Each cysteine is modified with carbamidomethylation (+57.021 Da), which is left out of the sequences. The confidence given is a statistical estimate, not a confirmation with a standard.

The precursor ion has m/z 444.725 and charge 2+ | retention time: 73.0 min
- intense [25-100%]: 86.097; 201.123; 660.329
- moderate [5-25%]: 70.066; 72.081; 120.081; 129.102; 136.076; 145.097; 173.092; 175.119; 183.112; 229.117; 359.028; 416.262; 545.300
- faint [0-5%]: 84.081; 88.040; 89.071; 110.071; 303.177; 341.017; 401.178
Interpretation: DLDELQR 0.95; alternatively DLDEIQR 0.05
Modified residues: none
Elemental formula: C36H61N11O15
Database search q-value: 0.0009
Source protein: Dual-action ribosomal maturation protein DarP (darP, Q88PA9)
Organism: Pseudomonas putida
Stretches of unproven order: D1-L2
Annotated peaks for the first candidate:
- 86.097: Imm-L/I
- 88.040: a1
- 175.119: y1
- 201.123: a2
- 229.117: b2
- 303.177: y2
- 416.262: y3
- 545.300: y4
- 660.329: y5

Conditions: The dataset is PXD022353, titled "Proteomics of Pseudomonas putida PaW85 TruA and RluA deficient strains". This sample is of Pseudomonas putida KT2440 origin. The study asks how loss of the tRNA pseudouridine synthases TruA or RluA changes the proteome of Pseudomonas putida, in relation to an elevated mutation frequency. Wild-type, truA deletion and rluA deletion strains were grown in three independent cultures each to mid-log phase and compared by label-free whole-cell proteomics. Sample details: strain: PaW85 (KT2440 isogenic); material: whole cells; genotype: wild type; medium: M9 glucose + casamino acids; time: mid-log phase. Protease: trypsin. Instrument of acquisition: LTQ Orbitrap XL.